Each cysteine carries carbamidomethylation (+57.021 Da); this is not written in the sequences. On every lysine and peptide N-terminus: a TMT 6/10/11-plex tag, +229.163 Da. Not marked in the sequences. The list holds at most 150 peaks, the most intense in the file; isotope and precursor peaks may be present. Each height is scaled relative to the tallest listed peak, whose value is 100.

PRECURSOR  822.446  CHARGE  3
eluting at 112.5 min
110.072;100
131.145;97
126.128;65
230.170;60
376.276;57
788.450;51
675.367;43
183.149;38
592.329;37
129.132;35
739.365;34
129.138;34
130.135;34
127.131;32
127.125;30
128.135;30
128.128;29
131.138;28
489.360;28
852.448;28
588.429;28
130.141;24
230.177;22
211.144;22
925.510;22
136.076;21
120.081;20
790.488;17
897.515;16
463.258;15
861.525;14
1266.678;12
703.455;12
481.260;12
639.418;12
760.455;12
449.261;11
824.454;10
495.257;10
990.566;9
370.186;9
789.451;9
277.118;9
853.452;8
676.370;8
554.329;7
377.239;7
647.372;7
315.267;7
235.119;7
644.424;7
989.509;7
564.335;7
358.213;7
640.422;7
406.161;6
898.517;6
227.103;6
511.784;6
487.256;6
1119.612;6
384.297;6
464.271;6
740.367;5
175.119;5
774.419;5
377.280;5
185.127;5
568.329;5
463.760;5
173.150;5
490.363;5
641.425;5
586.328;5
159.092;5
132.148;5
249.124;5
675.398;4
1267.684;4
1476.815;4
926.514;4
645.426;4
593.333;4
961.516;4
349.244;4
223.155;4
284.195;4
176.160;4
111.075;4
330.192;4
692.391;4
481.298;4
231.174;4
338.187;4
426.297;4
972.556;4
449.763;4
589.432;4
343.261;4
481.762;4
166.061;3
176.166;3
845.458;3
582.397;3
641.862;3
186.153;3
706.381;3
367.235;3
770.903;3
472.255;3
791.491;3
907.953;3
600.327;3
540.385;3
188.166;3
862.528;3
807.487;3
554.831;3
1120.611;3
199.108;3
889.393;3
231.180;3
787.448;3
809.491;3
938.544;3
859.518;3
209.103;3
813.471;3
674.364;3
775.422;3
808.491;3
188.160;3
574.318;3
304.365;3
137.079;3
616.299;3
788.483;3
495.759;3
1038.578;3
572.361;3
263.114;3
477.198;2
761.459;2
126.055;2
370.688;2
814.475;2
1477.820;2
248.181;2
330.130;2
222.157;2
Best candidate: FSQM(+15.99)LHPIFEEASDVIK (almost certain, 99%)
Calculated monoisotopic mass: 2464.3078 Da | Bond coverage: 15 of 16 | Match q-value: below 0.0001 | Residues the ladder does not order: P7-I8
Peak annotations: 110.072 (imm(H)); 131.145 (reporter); 126.128 (reporter); 230.170 (cleaved tag); 376.276 (y1+); 788.450 (b5-CH4SO+); 675.367 (b4-CH4SO+); 183.149 (internal PI-CO); 592.329 (b3+); 129.132 (reporter); 739.365 (b4+); 129.138 (reporter); 130.135 (reporter); 127.131 (reporter); 127.125 (reporter); 128.135 (reporter); 128.128 (reporter); 131.138 (reporter); 489.360 (y2+); 852.448 (b5+); 588.429 (y3+); 130.141 (reporter); 211.144 (internal PI); 925.510 (b6-CH4SO+); 120.081 (imm(F)); 790.488 (y5+); 861.525 (y6+); 1266.678 (y9+); 703.455 (y4+); 824.454 (a5+); 495.257 (b6++); 990.566 (y7+); 789.451 (b5-CH4SO+ M+1); 277.118 (internal FE); 853.452 (b5+ M+1); 676.370 (b4-CH4SO+ M+1); 377.239 (b1+); 235.119 (internal HP); 989.509 (b6+); 564.335 (a3+); 358.213 (internal PIF); 406.161 (internal FEE); 487.256 (internal PIFE); 1119.612 (y8+); 464.271 (b2+); 740.367 (b4+ M+1); 377.280 (y1+ M+1); 490.363 (y2+ M+1); 132.148 (reporter M+1); 249.124 (internal FE-CO); 1267.684 (y9+ M+1); 1476.815 (y11+); 926.514 (b6-CH4SO+ M+1); 593.333 (b3+ M+1); 961.516 (a6+); 349.244 (a1+); 111.075 (imm(H) M+1); 231.174 (cleaved tag M+1); 972.556 (y7-H2O+); 589.432 (y3+ M+1); 791.491 (y5+ M+1); 600.327 (b8++); 862.528 (y6+ M+1); 1120.611 (y8+ M+1); 574.318 (b3-H2O+); 616.299 (internal PIFEE); 495.759 (b6++ M+1); 477.198 (internal FEEA); 1477.820 (y11+ M+1); 330.130 (internal EEA)

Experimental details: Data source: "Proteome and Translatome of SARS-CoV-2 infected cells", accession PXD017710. Species sampled: Homo sapiens. Sample conditions: run type: fraction series; material: cells; fraction: 7. Peptides were generated by digestion with trypsin. Note that the data were acquired on Q Exactive HF with HCD fragmentation.